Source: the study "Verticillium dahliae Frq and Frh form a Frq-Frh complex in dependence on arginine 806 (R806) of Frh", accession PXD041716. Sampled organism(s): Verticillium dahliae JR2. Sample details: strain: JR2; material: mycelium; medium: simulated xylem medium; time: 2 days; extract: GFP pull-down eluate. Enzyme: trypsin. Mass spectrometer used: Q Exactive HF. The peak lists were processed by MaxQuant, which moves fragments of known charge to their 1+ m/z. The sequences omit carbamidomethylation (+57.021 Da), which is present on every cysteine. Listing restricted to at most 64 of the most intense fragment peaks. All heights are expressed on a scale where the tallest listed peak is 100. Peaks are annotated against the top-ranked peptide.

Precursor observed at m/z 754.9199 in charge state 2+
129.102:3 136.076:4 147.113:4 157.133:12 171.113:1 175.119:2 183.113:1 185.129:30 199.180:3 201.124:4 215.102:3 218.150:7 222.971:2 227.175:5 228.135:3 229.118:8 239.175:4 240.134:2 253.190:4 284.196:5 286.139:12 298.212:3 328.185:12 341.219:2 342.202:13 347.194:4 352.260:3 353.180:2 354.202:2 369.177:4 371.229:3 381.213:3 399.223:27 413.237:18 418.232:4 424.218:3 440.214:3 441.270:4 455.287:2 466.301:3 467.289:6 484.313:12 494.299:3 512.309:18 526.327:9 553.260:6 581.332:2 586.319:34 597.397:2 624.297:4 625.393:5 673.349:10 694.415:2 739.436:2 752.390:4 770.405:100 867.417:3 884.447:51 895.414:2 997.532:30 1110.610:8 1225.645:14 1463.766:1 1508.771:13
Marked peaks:
y1	147.113
y2	218.150
y3	347.194
y4	418.232
y6	586.319
y7	673.349
y8	770.405
y9	884.447
y10	997.532
y11	1110.610
y12	1225.645
b2	185.129
b3	284.196
b4	399.223
b5	512.309
b6	625.393
b7	739.436
y1-18	129.102
y2-17	201.124
y8-18	752.390
y9-17	867.417
b4-18	381.213
b5-18	494.299
a2	157.133
a4	371.229
a5	484.313
a6	597.397
internal AV	171.113
internal LL-28	199.180
internal VD	215.102
internal LL	227.175
internal LN	228.135
internal DL	229.118
internal PAA	240.134
internal AVD	286.139
internal VDL	328.185
internal LLN	341.219
internal DLL	342.202
internal PSPA	353.180
internal PAAE	369.177
internal PSPAA	424.218
internal PAAEA	440.214
internal VDLL	441.270
internal PSPAAE	553.260
Possible sequences:
1. LAVDLLNPSPAAEAK, probability 0.99
PTMs: none
Chemical formula: C67H113N17O22
Calculated monoisotopic mass: 1507.8246 Da
Intensity explained: 84%
Bonds covered: 12 of 14
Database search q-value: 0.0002
Protein: 40S ribosomal protein S27 (BJF96_g3731, A0A2J8CTE9)
Residues: 3-17
Species: Verticillium dahliae
Order not shown by the fragments: L1-A2, P10-A11